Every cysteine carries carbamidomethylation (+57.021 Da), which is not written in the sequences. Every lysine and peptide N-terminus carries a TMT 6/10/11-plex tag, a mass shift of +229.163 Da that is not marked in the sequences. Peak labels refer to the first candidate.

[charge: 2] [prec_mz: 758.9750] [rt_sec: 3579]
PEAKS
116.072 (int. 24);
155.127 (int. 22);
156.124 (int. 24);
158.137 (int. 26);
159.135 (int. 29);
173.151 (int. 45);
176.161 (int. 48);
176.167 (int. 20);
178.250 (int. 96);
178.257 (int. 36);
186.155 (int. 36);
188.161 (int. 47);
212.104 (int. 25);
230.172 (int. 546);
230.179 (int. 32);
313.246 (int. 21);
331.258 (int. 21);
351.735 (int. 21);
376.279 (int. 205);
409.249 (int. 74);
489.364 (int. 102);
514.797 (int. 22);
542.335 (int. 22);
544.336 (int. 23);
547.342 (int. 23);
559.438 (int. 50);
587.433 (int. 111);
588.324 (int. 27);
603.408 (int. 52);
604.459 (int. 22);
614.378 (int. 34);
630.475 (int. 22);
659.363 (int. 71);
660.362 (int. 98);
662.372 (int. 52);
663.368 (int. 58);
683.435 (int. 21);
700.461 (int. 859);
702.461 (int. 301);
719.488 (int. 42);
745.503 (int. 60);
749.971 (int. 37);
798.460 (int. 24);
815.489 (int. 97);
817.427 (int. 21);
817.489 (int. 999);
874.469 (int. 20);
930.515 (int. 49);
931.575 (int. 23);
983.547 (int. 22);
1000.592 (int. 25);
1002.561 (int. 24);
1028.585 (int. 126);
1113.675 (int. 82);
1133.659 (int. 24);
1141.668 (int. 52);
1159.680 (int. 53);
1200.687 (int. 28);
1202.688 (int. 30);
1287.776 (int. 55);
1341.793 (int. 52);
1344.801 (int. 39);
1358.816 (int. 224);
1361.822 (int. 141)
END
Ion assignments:
m/z 817.49: b3
m/z 700.46: y4
m/z 230.17: cleaved tag
m/z 702.46: b2
m/z 376.28: y1
m/z 1028.59: b5
m/z 587.43: b1
m/z 489.36: y2
m/z 815.49: y5
m/z 1113.68: a6
m/z 603.41: y3
m/z 1141.67: b6
m/z 559.44: a1
m/z 930.52: y6
m/z 749.97: prec-H2O^2
m/z 212.10: int PN
m/z 1000.59: a5
m/z 798.46: y5-NH3
m/z 514.80: b5^2
m/z 683.44: y4-NH3
Possible identities:
* KDDPNLK	0.99
Modified residues: only the fixed ones
Precursor mass error: +8.2 ppm
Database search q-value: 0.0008
Protein's organism: Desulfitobacterium hafniense
Measured neutral mass: 1515.935 Da
Residues the ladder does not order: none

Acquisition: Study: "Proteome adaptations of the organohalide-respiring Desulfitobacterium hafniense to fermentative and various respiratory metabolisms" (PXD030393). Sample organism: Desulfitobacterium hafniense DCB-2. Recorded for this sample: strain: DCB-2; material: cells; extract: OFF-Gel peptide fraction; fraction: 06. Proteolytic enzyme: trypsin. Fragment spectra were generated by HCD and measured on Orbitrap Fusion Lumos.